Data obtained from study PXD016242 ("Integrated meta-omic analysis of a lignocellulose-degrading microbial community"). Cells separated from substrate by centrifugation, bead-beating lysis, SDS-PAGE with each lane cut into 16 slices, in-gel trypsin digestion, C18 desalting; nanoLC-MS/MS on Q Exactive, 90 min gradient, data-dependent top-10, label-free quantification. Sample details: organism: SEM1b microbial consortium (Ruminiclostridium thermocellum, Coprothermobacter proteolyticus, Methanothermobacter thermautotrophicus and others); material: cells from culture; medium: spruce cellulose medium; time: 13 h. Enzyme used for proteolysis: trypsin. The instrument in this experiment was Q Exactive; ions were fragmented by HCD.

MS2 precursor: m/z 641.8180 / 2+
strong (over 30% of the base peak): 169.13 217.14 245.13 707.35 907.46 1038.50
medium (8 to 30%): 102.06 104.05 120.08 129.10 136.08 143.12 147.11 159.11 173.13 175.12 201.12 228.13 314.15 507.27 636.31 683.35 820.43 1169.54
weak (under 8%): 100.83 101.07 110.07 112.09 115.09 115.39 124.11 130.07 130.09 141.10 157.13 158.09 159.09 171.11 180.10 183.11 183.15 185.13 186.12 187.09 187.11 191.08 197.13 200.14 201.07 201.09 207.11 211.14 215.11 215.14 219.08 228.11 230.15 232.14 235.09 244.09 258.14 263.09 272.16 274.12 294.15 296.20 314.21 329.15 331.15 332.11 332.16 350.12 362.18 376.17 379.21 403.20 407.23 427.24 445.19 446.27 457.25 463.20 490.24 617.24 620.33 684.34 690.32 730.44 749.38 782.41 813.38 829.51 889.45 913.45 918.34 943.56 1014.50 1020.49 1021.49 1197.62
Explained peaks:
mz,ion
101.07,imm Q
102.06,imm E
104.05,imm M
112.09,imm R-NH3
120.08,imm F
157.13,int(LA-CO)
158.09,y1-NH3
173.13,int(SL-CO)
175.12,y1
183.11,int(SL-H2O)
185.13,int(LA)
191.08,int(MS-CO)
201.07,int(MS-H2O)
201.09,int(AE)
201.12,int(SL)
215.11,y2-NH3
217.14,a2
219.08,int(MS)
232.14,y2
235.09,int(MM-CO)
245.13,b2
263.09,int(MM)
272.16,int(SLA)
314.15,int(MSL-H2O)
329.15,int(AEQ)
332.11,int(MMS-H2O)
332.16,int(MSL)
350.12,int(MMS)
362.18,y3-NH3
376.17,b3
379.21,y3
403.20,int(MSLA)
445.19,b4-H2O
463.20,b4
490.24,y4-NH3
507.27,y4
636.31,y5
690.32,y6-NH3
707.35,y6
820.43,y7
889.45,y8-H2O
907.46,y8
1020.49,y9-H2O
1021.49,y9-H2O isotope
1038.50,y9
1169.54,y10
Matches:
* IMMSLAEQFGR | near certain
PTMs: none
Molecular formula: C55H91N15O16S2
Precursor error: +0.4 ppm
Matched intensity: 66%
Backbone bonds with an ion: 10 of 10
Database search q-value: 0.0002
Protein match: thymidine phosphorylase (pdp, B5Y8P2)
Neutral mass: 1281.621 Da
Order not shown by the fragments: none